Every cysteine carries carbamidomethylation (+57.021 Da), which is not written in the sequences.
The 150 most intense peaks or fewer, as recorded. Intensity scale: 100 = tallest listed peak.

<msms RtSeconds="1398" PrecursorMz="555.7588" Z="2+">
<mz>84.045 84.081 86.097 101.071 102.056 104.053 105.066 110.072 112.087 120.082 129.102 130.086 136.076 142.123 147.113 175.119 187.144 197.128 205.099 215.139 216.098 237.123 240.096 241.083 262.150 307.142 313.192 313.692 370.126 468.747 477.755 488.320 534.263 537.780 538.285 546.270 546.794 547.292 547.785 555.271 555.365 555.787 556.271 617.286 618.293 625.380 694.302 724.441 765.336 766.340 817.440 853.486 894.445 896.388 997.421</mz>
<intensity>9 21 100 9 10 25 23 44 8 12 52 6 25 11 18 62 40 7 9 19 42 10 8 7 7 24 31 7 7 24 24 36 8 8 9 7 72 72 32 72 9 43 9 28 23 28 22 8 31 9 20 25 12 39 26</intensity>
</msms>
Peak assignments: 147.11 y1; 307.14 y2; 534.26 y4; 694.30 y5; 765.34 y6; 896.39 y7; 997.42 y8; 215.14 b2; 129.10 y1-H2O; 130.09 y1-NH3; 197.13 b2-H2O; 187.14 a2; 84.05 imm. Q-NH3; 84.08 imm. K-NH3; 86.10 imm. L/I; 101.07 imm. Q; 104.05 imm. M; 766.34 y6 iso1
Sequences that fit: {"ITMACQVCK": "secure, 99%"}
Formula: C44H79N13O14S3
Error: -0.1 ppm
Cleavages seen: 7 of 8
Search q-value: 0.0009
Precursor neutral mass: 1109.503 Da
Order taken from the database: Q6-V7

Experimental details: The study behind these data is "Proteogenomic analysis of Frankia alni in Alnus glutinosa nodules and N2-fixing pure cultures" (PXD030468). organism=Frankia alni. The sample: strain: ACN14a. Enzyme: trypsin. Instrument = Q Exactive HF.